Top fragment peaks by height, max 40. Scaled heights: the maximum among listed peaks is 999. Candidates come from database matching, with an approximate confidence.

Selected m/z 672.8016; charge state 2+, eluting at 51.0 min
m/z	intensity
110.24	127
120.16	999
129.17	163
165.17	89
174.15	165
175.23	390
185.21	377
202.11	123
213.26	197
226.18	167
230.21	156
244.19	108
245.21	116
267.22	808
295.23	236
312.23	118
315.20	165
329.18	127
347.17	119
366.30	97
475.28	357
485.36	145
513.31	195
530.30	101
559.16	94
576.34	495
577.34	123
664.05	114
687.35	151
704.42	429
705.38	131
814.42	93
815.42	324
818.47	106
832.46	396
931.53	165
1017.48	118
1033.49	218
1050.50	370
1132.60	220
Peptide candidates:
#1 FFW(+31.99)QQTGQDR [90%]
Calculated mass: 1343.5895 Da; Mass error: -0.6 ppm; Bond coverage: 6 of 9; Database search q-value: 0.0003; Measured neutral mass: 1343.589 Da; Order not shown by the fragments: G7-D9
Identified fragments:
* 175.23 = y1
* 475.28 = y4
* 576.34 = y5
* 704.42 = y6
* 832.46 = y7
* 1050.50 = y8
* 295.23 = b2
* 513.31 = b3
* 687.35 = y6-NH3
* 814.42 = y7-H2O
* 815.42 = y7-NH3
* 1033.49 = y8-NH3
* 267.22 = a2
* 485.36 = a3
* 664.05 = precursor-H2O(2+)
* 577.34 = y5 13C
* 705.38 = y6 13C

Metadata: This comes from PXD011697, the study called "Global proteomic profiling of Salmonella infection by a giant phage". The enzyme used for digestion was trypsin. These spectra were measured on Orbitrap Fusion Lumos. Fragment tolerance: 0.5 m/z.